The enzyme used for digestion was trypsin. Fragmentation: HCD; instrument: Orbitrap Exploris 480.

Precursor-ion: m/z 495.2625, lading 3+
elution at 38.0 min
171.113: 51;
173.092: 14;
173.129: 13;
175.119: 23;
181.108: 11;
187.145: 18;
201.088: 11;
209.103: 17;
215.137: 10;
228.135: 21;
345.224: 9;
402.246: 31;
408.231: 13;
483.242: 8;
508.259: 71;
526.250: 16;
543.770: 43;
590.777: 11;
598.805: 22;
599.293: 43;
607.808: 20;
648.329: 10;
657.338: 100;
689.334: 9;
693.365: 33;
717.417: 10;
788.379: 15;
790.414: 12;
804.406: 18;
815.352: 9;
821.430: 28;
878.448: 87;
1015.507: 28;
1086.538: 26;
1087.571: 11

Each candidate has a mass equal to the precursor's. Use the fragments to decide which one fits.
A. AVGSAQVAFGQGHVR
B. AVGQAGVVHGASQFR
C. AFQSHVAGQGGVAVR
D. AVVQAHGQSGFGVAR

AVVQAHGQSGFGVAR, option D.

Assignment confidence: secure
What each peak is:
657.338: y13 2+
878.448: b9
508.259: y10 2+
171.113: b2
599.293: y12-NH3 2+
543.770: y11 2+
693.365: y7
402.246: y4
1015.507: y10
821.430: y8
1086.538: y11
175.119: y1
598.805: y12-H2O 2+
228.135: internal-VQ
607.808: y12 2+
804.406: y8-NH3
209.103: internal-AH
181.108: internal-AH-CO
648.329: y13-H2O 2+
345.224: y3